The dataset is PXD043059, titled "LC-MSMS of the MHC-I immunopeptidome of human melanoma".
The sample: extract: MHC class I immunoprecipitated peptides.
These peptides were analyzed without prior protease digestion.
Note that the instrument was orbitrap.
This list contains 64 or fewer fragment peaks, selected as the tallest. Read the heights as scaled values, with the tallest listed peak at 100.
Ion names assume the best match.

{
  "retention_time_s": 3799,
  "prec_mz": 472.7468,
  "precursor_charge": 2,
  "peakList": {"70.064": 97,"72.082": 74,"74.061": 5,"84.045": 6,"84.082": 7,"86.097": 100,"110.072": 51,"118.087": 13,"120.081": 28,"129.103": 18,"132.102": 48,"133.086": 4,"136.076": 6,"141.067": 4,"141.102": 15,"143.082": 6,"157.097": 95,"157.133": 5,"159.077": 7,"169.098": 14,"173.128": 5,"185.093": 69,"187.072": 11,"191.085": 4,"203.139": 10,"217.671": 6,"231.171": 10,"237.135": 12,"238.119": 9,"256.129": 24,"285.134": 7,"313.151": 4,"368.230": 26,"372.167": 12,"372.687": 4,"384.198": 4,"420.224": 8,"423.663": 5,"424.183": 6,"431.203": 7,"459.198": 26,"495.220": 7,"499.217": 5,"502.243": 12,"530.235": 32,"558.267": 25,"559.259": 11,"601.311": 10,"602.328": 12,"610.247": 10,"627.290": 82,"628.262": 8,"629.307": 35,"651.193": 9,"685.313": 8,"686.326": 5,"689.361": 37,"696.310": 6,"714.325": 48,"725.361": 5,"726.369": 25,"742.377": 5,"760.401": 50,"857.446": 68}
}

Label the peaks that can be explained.
70.064 = immonium P; 72.082 = immonium V; 86.097 = immonium L/I; 110.072 = immonium H; 120.081 = immonium F; 132.102 = y1; 141.067 = int. AS-H2O; 141.102 = int. PA-CO; 157.097 = a2; 159.077 = int. AS; 169.098 = int. PA; 185.093 = b2; 231.171 = y2; 237.135 = int. HV; 238.119 = b3-H2O; 256.129 = b3; 285.134 = int. FH; 368.230 = y3; 372.167 = int. SFH; 420.224 = y8-H2O^2; 459.198 = int. SSFH; 559.259 = b6-H2O; 602.328 = y5; 627.290 = int. PASSFH; 686.326 = a7; 689.361 = y6; 696.310 = b7-H2O; 714.325 = b7; 760.401 = y7; 857.446 = y8

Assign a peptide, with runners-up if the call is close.
SPASSFHVL
Match confidence: 99%
Alternative assignments: none

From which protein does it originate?
Integrin beta-5 (ITGB5, P18084), residues 81 to 89.